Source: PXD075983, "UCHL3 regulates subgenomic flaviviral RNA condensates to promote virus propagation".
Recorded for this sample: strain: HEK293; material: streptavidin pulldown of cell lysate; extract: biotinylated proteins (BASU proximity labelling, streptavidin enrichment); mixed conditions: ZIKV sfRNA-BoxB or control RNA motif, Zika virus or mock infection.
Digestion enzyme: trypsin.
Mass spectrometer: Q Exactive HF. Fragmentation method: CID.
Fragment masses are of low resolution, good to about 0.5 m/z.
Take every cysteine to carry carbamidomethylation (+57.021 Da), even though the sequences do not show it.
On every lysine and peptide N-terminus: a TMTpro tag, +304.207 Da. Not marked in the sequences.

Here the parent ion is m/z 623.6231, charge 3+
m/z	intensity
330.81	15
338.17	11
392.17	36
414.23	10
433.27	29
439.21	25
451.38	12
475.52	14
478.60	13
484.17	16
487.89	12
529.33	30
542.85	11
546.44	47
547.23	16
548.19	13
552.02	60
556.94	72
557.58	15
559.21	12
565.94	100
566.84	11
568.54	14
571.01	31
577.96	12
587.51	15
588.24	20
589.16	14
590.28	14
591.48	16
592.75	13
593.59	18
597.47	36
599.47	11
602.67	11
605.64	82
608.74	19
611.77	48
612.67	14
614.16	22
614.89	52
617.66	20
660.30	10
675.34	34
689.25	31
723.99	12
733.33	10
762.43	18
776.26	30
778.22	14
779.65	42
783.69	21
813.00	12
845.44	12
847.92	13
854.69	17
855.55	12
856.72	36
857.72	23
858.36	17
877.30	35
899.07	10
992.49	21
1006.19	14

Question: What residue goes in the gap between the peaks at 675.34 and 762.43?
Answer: Difference 87.09, in line with serine (S) (residue mass 87.03).

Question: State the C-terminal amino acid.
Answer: Arginine [R].

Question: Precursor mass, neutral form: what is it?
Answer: The neutral mass is 1867.847 Da, from (m/z − 1.00728) × 3.

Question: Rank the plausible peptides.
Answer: {"QIESTETSCHGCR": "99%"}

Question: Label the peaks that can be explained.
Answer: 392.17 y3 | 689.25 y5 | 776.26 y6 | 877.30 y7 | 439.21 y7^2 | 433.27 b1 | 546.44 b2 | 675.34 b3 | 762.43 b4 | 992.49 b6 | 847.92 b12^2 | 845.44 b5-H2O | 487.89 b6-H2O^2 | 529.33 y4 or b2-NH3 | 617.66 p-H2O^3

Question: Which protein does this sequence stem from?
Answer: E3 ubiquitin-protein ligase RNF114 (RNF114, Q9Y508), residues 83 to 95.

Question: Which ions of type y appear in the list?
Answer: y3, y5, y6 and y7.

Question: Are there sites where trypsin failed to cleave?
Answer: There are none.

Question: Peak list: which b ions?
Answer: b1, b2, b3, b4, b6 and b12.